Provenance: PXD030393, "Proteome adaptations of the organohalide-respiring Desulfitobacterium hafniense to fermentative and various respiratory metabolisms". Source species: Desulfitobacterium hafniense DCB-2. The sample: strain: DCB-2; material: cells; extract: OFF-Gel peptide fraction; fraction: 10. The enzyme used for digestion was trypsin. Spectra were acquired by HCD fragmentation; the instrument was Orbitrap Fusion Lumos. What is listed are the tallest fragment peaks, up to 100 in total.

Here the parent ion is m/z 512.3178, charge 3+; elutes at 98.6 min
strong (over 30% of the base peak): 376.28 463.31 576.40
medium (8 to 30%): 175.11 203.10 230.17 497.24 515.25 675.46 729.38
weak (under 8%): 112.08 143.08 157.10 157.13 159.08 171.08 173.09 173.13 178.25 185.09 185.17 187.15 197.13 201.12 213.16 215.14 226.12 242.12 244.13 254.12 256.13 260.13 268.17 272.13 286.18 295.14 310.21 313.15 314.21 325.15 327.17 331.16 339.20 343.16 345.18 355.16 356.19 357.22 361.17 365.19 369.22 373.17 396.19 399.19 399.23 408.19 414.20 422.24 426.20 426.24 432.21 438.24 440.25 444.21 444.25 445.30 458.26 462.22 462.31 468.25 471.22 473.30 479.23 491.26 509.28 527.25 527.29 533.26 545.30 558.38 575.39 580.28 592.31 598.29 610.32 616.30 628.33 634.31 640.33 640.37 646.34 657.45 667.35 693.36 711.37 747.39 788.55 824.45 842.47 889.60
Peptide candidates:
  TTSTAAITLVLSK[+229.1629] (high)
Molecular formula: C65[13C]4H124N15[15N]O22; Mass error: +8.8 ppm; Explained intensity: 72%; Source protein: Elongation factor Tu (tuf, B8G1W4); Protein positions: 26-38; Precursor neutral mass: 1533.932 Da; Stretches of unproven order: S3-A5
Identified fragments: 143.08: int. AA, 173.09: int. TA, 173.13: int. LS-CO, 175.11: a2, 185.09: b2-H2O, 185.17: int. LV-CO, 187.15: int. IT-CO, 197.13: int. IT-H2O, 201.12: int. LS, 203.10: b2, 213.16: int. LV, 215.14: int. IT, 226.12: int. TAA-H2O, 230.17: cleaved tag, 242.12: int. STA-H2O, 244.13: int. TAA, 260.13: int. STA, 268.17: int. AIT-H2O, 272.13: b3-H2O, 286.18: int. AIT, 314.21: int. TLV, 331.16: int. STAA, 357.22: int. TAAI, 361.17: int. TSTA, 373.17: b4-H2O, 376.28: y1, 444.21: b5-H2O, 445.30: y6^2+, 462.22: b5, 463.31: y2, 515.25: b6-H2O, 533.26: b6, 558.38: y3-H2O, 576.40: y3, 628.33: b7-H2O, 646.34: b7, 657.45: y4-H2O, 675.46: y4, 729.38: b8-H2O, 747.39: b8, 788.55: y5, 842.47: b9-H2O, 889.60: y6